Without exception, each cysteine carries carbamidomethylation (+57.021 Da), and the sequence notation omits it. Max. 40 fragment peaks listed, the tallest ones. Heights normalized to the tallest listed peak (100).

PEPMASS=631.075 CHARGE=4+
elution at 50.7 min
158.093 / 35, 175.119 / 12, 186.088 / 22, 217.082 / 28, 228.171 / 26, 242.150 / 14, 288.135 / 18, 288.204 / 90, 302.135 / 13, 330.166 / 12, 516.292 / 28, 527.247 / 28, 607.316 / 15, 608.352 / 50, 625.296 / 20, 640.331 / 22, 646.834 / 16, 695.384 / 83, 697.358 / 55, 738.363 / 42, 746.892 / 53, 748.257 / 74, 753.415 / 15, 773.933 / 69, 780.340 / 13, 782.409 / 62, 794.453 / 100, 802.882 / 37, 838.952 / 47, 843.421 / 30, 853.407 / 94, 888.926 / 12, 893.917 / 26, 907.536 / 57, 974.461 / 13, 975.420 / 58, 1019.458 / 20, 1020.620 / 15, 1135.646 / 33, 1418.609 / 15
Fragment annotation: 608.35 -> y6 | 695.38 -> y7 | 794.45 -> y8 | 907.54 -> y9 | 1020.62 -> y10 | 1135.65 -> y11 | 773.93 -> y16(2+) | 516.29 -> y16(3+) | 228.17 -> b2 | 975.42 -> b9 | 302.14 -> SVD internal | 527.25 -> PGASVD internal
Peptide: VKPSNSSCDPGASVDIIVSPHGGLK
Confidence: 90%
Other candidates: none
Modified residues: only the fixed ones | Elemental formula: C107H177N31O37S | Cleavages seen: 8 of 24 | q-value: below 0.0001 | Order not fixed by the main ion series: V1-K2, P3-D9, P10-V14, P20-K25

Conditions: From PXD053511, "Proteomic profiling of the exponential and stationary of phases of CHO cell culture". Origin (species): Cricetulus griseus. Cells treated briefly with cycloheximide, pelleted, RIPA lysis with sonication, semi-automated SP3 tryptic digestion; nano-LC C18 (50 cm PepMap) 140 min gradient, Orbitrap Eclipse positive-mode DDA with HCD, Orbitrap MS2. The sample: strain: CHO-K1GS (non-antibody producing); material: cell pellet; medium: CD FortiCHO with 4 mM L-glutamine; treatment: cycloheximide before harvest; dose: 100 µg/ml for 5 min; time: 96 h (exponential phase). The proteins had been digested by trypsin. The instrument was Orbitrap Eclipse, and the fragmentation method was HCD.